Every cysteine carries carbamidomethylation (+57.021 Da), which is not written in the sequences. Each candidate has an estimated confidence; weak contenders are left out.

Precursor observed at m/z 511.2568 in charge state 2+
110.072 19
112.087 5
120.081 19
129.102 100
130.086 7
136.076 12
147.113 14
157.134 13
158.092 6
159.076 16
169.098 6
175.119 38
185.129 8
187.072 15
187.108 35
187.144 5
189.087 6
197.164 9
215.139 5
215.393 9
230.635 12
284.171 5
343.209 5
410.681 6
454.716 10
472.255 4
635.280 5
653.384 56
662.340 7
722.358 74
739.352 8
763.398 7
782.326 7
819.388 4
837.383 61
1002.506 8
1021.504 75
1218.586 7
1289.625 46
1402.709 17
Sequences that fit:
  IAN(deam)FDRER: secure
Modifications: deamidation on N3; Chemical formula: C43H68N14O15; Precursor error: +0.2 ppm; From protein: Catalase (LOC100826491, I1HA44); Protein positions: 51-58; Protein's organism: Brachypodium distachyon; Measured neutral mass: 1020.499 Da
Peak assignments: prec at 1021.50, y5 at 722.36, y6 at 837.38, y1 at 175.12, F immonium at 120.08, a2 at 157.13, y7++ at 454.72, b2 at 185.13, y6-NH3++ at 410.68, y1-NH3 at 158.09, R-NH3 immonium at 112.09

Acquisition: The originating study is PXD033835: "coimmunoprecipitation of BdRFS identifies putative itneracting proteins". Organism: Brachypodium distachyon. The study looks for proteins that interact with the Brachypodium distachyon Regulator of Stress and Flowering protein (BdRFS) in healthy leaf tissue. An N-terminally His-SUMO-tagged BdRFS, truncated by its first 45 residues to make it soluble, was used as bait for co-immunoprecipitation, and the eluted proteins were identified by LC-MS/MS. Sample conditions: material: leaf; health: healthy; extract: co-immunoprecipitation eluate, in-gel trypsin digest. The digestion used trypsin. The mass spectrometer was Q Exactive HF. Fragment peaks have been charge-reduced to 1+ wherever their charge could be determined.